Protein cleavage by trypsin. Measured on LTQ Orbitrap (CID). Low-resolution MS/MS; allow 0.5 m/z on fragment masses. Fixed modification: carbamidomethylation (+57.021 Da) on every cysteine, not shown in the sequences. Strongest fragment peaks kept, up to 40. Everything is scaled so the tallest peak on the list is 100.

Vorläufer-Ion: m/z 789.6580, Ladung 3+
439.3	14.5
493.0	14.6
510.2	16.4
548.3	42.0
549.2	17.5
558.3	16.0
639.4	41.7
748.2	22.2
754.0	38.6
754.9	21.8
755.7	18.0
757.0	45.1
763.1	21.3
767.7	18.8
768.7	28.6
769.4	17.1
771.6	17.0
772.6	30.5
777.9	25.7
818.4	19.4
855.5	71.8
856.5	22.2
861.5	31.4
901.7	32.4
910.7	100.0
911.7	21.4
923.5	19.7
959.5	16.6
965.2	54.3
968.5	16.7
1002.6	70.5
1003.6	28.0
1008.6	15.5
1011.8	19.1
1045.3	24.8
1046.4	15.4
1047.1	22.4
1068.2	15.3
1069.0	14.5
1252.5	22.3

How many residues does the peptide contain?
20 residues in total.

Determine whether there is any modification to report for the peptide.
Yes; oxidation on M9 and oxidation on M13.

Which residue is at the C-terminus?
Lysine, K.

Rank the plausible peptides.
MTLSDPSEM(ox)DELM(ox)SEEAYEK, confident, 99%

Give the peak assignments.
439.3  y3
510.2  y4
548.3  b5
549.2  b5 13C
639.4  y5
748.2  b13-H2O^2+
754.0  y12^2+
757.0  b13^2+
768.7  y6
818.4  y13^2+
855.5  y7
856.5  y7 13C
861.5  b8
910.7  y15^2+
965.2  b17^2+
1002.6  y8
1003.6  y8 13C
1008.6  b9
1011.8  y17^2+
1068.2  y18^2+
1252.5  b11

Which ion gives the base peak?
m/z 910.7 is due to y15^2+, that is, the last 15 residues (PSEMDELMSEEAYEK), charge 2+.

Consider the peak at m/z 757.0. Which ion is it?
m/z 757.0: b13^2+, the first 13 residues (MTLSDPSEMDELM), charge 2+.